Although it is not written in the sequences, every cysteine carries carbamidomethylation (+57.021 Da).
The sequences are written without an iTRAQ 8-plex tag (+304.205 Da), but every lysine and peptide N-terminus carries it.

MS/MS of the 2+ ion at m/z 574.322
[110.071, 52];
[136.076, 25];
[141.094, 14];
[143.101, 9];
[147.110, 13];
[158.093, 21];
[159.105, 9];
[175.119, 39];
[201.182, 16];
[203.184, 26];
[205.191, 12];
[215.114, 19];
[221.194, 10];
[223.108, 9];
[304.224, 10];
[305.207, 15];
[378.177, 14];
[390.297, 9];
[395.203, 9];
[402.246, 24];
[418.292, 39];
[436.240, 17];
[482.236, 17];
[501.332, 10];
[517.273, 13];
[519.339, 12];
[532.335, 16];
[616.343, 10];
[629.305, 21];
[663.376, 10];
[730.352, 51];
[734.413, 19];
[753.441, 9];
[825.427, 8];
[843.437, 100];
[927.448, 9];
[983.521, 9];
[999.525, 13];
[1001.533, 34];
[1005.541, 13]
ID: LTFSYGR
Confidence in the match: near certain, 99%
Molecular formula: C46[13C]7H82N13[15N]O14
Calculated monoisotopic mass: 1146.6340 Da
Neutral mass: 1146.629 Da
Order not fixed by the main ion series: Y5-G6
What each peak is:
m/z 175.12: y1
m/z 395.20: y3
m/z 482.24: y4
m/z 629.31: y5
m/z 730.35: y6
m/z 418.29: b1
m/z 519.34: b2
m/z 753.44: b4
m/z 158.09: y1-NH3
m/z 215.11: y2-NH3
m/z 378.18: y3-NH3
m/z 501.33: b2-H2O
m/z 390.30: a1
m/z 136.08: imm(Y)

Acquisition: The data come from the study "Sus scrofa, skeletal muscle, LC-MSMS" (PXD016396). This sample is of Sus scrofa domesticus origin. Sample conditions: run type: fraction series; strain: Duroc x Landrace x Large White crossbred; material: longissimus dorsi skeletal muscle; multiplexed diets: control (1.31% lysine), lysine deficiency (0.83% lysine), lysine rescue, pooled reference; fraction: 10. Digestion was done with trypsin. The instrument in this experiment was Orbitrap Fusion; ions were fragmented by HCD.